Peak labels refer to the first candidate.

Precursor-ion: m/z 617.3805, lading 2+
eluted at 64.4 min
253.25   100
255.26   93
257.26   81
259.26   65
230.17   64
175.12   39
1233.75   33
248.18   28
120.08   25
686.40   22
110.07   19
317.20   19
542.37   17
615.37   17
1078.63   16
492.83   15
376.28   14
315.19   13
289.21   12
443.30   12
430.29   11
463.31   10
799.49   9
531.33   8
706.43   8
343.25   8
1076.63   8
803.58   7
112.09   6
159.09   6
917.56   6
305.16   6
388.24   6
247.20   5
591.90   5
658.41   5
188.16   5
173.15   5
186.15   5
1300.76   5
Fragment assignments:
175.12 y1 +R
917.56 y8
317.20 b1 +(tmt)-S
388.24 b2 +A
615.37 b4 +LN
686.40 b5 +A
799.49 b6 +L
305.16 y2-NH3
531.33 y4-NH3
289.21 a1
658.41 a5
1233.75 precursor
112.09 R-NH3 immonium
120.08 F immonium
230.17 tag ion
Peptide candidates:
1. (tmt)-SALNALLFR: 99%
PTMs: a TMT 6/10/11-plex tag on the N-terminus
Monoisotopic mass: 1232.7444 Da
Precursor mass error: +1.7 ppm
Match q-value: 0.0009

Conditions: Species of origin: Lathyrus oleraceus subsp. oleraceus. Protein isolate from pea seeds, TMT labelling, fractionation into 8 fractions per plex, LC-MS/MS on Q Exactive. Sample conditions: material: seed protein isolate. Digestion: trypsin. For these measurements the instrument was Q Exactive.